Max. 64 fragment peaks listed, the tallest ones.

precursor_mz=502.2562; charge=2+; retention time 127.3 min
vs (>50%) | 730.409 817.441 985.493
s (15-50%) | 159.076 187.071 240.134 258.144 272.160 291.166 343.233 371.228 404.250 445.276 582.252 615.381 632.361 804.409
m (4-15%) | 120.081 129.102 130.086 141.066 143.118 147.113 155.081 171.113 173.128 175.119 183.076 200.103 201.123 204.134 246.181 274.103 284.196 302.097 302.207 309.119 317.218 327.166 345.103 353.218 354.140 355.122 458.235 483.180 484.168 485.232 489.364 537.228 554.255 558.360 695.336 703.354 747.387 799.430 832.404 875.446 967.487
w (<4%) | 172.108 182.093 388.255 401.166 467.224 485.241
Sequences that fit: {"QAGDEVISGK": "high, 99%"}
Modified residues: none; Calculated mass: 1002.4982 Da; Explained intensity: 29%; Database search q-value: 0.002; Cleavage: one end was not made by the enzyme
Explained peaks:
147.113,y_1
204.134,y_2
291.166,y_3
404.250,y_4
632.361,y_6
747.387,y_7
804.409,y_8
875.446,y_9
200.103,b_2
129.102,y_1-H2O
130.086,y_1-NH3
182.093,b_2-H2O
183.076,b_2-NH3
354.140,b_4-H2O
355.122,b_4-NH3
483.180,b_5-H2O
484.168,b_5-NH3
582.252,b_6-H2O
695.336,b_7-H2O
172.108,a_2
240.134,int. ISG-H2O
258.144,int. ISG
302.097,int. GDE
401.166,int. GDEV

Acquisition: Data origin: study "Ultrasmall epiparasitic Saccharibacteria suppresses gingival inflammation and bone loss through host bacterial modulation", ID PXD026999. The sample material stems from Schaalia odontolytica. Recorded for this sample: material: cell wall; medium: brain heart infusion (BHI) broth; time: 24 h growth; extract: mutanolysin-released cell wall proteins. The proteins had been digested by trypsin. What were the spectra measured on? Orbitrap Fusion.